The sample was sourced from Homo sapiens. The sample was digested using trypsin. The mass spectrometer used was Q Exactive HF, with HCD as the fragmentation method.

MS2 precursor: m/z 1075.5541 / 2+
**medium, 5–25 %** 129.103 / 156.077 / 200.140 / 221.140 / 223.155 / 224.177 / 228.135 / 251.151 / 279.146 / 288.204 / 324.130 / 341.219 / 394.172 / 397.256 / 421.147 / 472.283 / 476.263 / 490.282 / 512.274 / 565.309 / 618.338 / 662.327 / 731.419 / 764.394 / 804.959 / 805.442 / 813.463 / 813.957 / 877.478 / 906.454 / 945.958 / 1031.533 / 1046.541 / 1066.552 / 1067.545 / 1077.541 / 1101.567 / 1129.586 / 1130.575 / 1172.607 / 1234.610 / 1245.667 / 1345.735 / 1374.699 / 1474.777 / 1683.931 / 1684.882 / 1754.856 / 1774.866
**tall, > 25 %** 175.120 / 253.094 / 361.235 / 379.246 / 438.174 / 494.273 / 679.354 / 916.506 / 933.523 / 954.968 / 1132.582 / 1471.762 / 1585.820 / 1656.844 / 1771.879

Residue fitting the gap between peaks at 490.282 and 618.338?
The residue matching the gap of 128.056 is glutamine (Q), residue mass 128.059.

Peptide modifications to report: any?
The answer is yes: deamidation on N4.

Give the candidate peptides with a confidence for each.
KIHN(deam)ANPELTDGQIQAMLR
Match confidence: 0.99

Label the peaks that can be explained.
175.12 y1+; 223.16 internal IH-CO; 224.18 b2-H2O+; 251.15 internal IH; 253.09 internal HN(deam); 288.20 y2+; 324.13 internal HN(deam)A; 361.24 b3-H2O+; 379.25 b3+; 438.17 internal HN(deam)AN; 476.26 b4-H2O+; 490.28 y4+; 494.27 b4+; 565.31 b5+; 618.34 y5+; 662.33 b6-NH3+; 679.35 b6+; 731.42 y6+; 916.51 y8+; 945.96 y17-H2O++; 954.97 y17++; 1031.53 y9+; 1066.55 precursor-H2O++; 1101.57 b10-H2O+; 1132.58 y10+; 1234.61 b11+; 1245.67 y11+; 1374.70 y12+; 1471.76 y13+; 1656.84 y15+; 1754.86 y16-NH3+; 1771.88 y16+

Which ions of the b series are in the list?
b3, b4, b5, b6 and b11.